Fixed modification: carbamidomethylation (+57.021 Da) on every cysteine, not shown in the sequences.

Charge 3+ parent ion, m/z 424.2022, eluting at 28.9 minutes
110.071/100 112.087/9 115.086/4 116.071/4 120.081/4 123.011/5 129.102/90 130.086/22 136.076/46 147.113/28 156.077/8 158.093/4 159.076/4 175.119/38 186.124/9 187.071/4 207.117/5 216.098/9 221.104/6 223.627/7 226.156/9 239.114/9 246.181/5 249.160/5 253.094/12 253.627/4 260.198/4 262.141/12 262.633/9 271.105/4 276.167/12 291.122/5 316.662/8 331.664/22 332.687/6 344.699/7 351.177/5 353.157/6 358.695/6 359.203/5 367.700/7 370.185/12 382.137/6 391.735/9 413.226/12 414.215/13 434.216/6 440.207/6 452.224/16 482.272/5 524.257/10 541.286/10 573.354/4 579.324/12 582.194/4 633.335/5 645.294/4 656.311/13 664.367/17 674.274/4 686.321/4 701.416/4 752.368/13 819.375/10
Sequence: HTNVYDQHTR [near certain, 99%]
Precursor error: -0.2 ppm
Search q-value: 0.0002
Annotation: 175.119 = y1+ | 276.167 = y2+ | 413.226 = y3+ | 207.117 = y3++ | 541.286 = y4+ | 656.311 = y5+ | 819.375 = y6+ | 239.114 = b2+ | 353.157 = b3+ | 452.224 = b4+ | 158.093 = y1-NH3+ | 524.257 = y4-NH3+ | 262.141 = y4-H2O++ | 262.633 = y4-NH3++ | 221.104 = b2-H2O+ | 434.216 = b4-H2O+ | 216.098 = internal TN | 110.071 = immonium H | 112.087 = immonium R-NH3 | 136.076 = immonium Y

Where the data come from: Digestion was done with trypsin. Fragmentation by HCD; spectra measured on Orbitrap Exploris 480.